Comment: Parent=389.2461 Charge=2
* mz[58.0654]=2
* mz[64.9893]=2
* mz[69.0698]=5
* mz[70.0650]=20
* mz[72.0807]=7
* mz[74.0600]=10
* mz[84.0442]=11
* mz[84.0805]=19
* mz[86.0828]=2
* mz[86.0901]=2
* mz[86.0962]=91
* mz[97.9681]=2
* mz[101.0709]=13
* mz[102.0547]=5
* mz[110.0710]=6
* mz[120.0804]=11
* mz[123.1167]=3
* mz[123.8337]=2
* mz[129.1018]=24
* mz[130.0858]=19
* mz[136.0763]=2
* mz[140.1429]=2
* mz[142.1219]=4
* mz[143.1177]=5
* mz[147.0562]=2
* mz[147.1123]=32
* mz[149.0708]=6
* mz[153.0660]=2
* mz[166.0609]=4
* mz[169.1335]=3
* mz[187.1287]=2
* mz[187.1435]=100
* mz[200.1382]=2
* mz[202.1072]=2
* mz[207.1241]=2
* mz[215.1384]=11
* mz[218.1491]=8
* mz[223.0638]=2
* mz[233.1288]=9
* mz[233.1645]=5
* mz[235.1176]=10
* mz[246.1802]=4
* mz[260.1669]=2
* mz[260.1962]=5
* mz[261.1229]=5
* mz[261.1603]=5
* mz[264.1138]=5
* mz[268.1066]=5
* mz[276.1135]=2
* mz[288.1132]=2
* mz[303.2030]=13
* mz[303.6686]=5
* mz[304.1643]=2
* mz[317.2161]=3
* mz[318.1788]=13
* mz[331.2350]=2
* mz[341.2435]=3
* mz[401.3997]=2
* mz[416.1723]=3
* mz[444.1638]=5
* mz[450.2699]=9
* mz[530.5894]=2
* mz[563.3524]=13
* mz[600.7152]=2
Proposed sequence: TILFGVK
Confidence in the match: 0.98
Lower-ranked matches: none
Modified residues: none | Elemental formula: C38H64N8O9 | Mass error: -2.5 ppm | Share of listed intensity explained: 67% | Neutral mass: 776.478 Da | Residues whose order the peaks leave open: T1-I2
Fragment annotation: 72.0807 (immonium V) | 74.0600 (a(1)) | 84.0805 (immonium K-17) | 86.0962 (immonium L/I) | 120.0804 (immonium F) | 129.1018 (y(1)-18) | 130.0858 (y(1)-17) | 147.1123 (y(1)) | 187.1435 (a(2)) | 215.1384 (b(2)) | 233.1645 (int LF-28) | 246.1802 (y(2)) | 261.1603 (int LF) | 303.2030 (y(3)) | 304.1643 (int FGV) | 318.1788 (int LFG) | 450.2699 (y(4)) | 563.3524 (y(5))

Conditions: Species listed for the study: Caenorhabditis elegans and Homo sapiens. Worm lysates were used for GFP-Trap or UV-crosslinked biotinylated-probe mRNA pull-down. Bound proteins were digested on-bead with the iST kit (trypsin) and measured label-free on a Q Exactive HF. Peptides were generated by digestion with trypsin. Acquisition: HCD on Q Exactive HF.